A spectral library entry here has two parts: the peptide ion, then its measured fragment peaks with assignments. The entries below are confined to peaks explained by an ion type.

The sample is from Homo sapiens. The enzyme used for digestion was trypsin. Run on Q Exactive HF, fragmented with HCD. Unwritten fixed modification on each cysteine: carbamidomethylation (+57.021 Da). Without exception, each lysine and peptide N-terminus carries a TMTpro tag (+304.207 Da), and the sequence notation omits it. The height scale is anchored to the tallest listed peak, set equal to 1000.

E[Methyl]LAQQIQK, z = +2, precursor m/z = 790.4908
305.21[726](whole tag) 420.28[216](a1+) 448.27[803](b1+) 451.32[1000](y1+) 561.36[450](b2+)
579.38[453](y2+) 632.40[420](b3+) 692.47[267](y3+) 760.45[322](b4+) 820.53[122](y4+)
888.51[315](b5+) 1001.60[156](b6+) 1002.60[368](y6-NH3+) 1019.63[106](y6+)
Probability: 0.90

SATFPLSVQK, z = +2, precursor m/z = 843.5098
280.17[34](int(PLS-H2O)) 298.18[47](int(PLS)) 305.21[243](whole tag) 364.25[70](a1+) 392.25[394](b1+)
435.29[75](a2+) 445.27[43](b2-H2O+) 451.32[595](y1+) 463.28[317](b2+) 525.30[41](int(PLSVQ))
536.34[85](a3+) 546.32[117](b3-H2O+) 561.37[45](y2-H2O+) 562.35[128](y2-NH3+) 564.33[708](b3+)
579.38[500](y2+) 678.45[225](y3+) 683.41[317](a4+) 693.39[275](b4-H2O+) 711.40[954](b4+)
765.48[417](y4+) 808.45[73](b5+) 834.50[50](p-H2O++) 835.00[65](p-NH3++) 878.57[85](y5+)
893.54[55](a6+) 921.54[236](b6+) 957.60[35](y6-H2O+) 958.60[36](y6-NH3+) 975.62[1000](y6+)
990.56[108](b7-H2O+) 1008.57[183](b7+) 1089.63[165](b8-H2O+) 1107.64[124](b8+) 1122.69[179](y7+)
1223.74[93](y8+) 1235.70[112](b9+) 1294.78[84](y9+)
Probability: 0.99

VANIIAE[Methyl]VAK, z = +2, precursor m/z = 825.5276
305.21[527](whole tag) 376.29[424](a1+) 404.28[1000](b1+) 451.32[979](y1+) 475.32[228](b2+)
522.36[690](y2+) 589.37[734](b3+) 621.43[279](y3+) 674.45[196](a4+) 702.45[844](b4+)
764.48[213](y4+) 815.53[660](b5+) 835.52[460](y5+) 886.57[640](b6+) 948.61[332](y6+)
1029.63[411](b7+) 1128.69[175](b8+) 1199.73[170](b9+) 1246.77[118](y9+) 1247.77[125](y9+ isotope)
Probability: 0.90

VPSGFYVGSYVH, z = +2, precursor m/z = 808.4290
110.07[405](Imm-H) 120.08[105](Imm-F) 136.08[523](Imm-Y) 156.08[1000](y1+) 235.14[31](int(YV-CO))
237.14[45](y2-H2O+) 242.11[22](int(PSG)) 255.15[215](y2+) 263.14[18](int(YV)) 290.11[33](int(GSY-H2O))
305.21[152](whole tag) 308.12[25](int(GSY)) 376.29[192](a1+) 389.18[64](int(PSGF)) 404.28[608](b1+)
407.19[20](int(YVGS)) 418.21[36](y3+) 505.24[26](y4+) 552.25[71](int(PSGFY)) 562.26[62](y5+)
588.37[23](b3+) 645.39[124](b4+) 651.32[65](int(PSGFYV)) 661.33[32](y6+) 764.47[52](a5+)
792.46[342](b5+) 927.53[23](a6+) 955.52[197](b6+) 1054.59[60](b7+) 1111.61[32](b8+)
1170.65[17](a9+) 1180.63[49](b9-H2O+) 1194.55[14](y11-H2O+) 1198.64[60](b9+) 1212.57[64](y11+)
1343.70[27](b10-H2O+) 1361.71[26](b10+)
Probability: 0.99

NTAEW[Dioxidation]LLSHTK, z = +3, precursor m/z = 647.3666
110.07[1000](Imm-H) 197.10[59](int(SH-CO)) 225.10[155](int(SH)) 239.11[55](int(HT)) 305.21[207](whole tag)
336.21[115](y3-H2O++) 345.22[102](y3++) 348.12[71](int(EW[Dioxidation])) 379.73[58](y4-H2O++) 388.73[63](y4++)
419.26[94](b1+) 451.32[487](y1+) 520.30[124](b2+) 534.36[58](y2-H2O+) 552.37[705](y2+)
591.34[239](b3+) 671.42[72](y3-H2O+) 689.43[289](y3+) 720.39[256](b4+) 758.45[78](y4-H2O+)
776.46[315](y4+) 889.55[113](y5+) 910.46[77](a5+) 938.46[616](b5+) 1023.55[101](a6+)
1051.54[270](b6+) 1164.63[91](b7+) 1233.64[54](b8-H2O+) 1251.65[83](b8+)
Probability: 0.90